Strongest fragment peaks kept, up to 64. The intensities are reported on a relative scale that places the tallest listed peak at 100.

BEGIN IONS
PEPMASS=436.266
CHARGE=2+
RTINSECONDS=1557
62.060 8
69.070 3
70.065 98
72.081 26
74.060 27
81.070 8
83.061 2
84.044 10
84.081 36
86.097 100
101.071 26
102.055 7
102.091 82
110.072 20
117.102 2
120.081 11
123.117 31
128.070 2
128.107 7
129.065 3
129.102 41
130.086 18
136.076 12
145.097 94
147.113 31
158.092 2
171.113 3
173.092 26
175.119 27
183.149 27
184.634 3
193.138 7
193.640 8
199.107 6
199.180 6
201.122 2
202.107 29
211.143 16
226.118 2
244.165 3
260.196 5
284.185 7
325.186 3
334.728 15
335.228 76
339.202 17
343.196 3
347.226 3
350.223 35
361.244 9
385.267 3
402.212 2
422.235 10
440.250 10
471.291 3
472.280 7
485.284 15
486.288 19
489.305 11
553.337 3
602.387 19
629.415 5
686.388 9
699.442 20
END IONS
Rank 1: TAPLQTLK, 99%
PTMs: none
Elemental formula: C39H70N10O12
Calculated mass: 870.5175 Da
Share of listed intensity explained: 59%
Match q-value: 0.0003
Organism: Saccharomyces cerevisiae
Observed mass: 870.517 Da
Residues whose order the peaks leave open: T1-A2
Fragment matches: immonium P 70.065, a1 74.060, immonium Q-NH3 84.044, immonium K-NH3 84.081, immonium L/I 86.097, immonium Q 101.071, y1-H2O 129.102, y1-NH3 130.086, a2 145.097, y1 147.113, b2 173.092, internal-PL-CO 183.149, internal-PL 211.143, y2 260.196, internal-LQT-H2O 325.186, internal-PLQ 339.202, internal-LQT 343.196, y6 2+ 350.223, y3 361.244, internal-PLQT 440.250, y4-H2O 471.291, y4-NH3 472.280, y4 489.305, internal-PLQTL 553.337, y5 602.387, y6 699.442

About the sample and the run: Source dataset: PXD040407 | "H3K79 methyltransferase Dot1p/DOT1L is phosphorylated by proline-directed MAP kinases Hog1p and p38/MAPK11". Origin (species): Saccharomyces cerevisiae. Sample details: material: purified Dot1p protein (gel band). Enzyme: trypsin. The spectra were recorded on Q Exactive HF.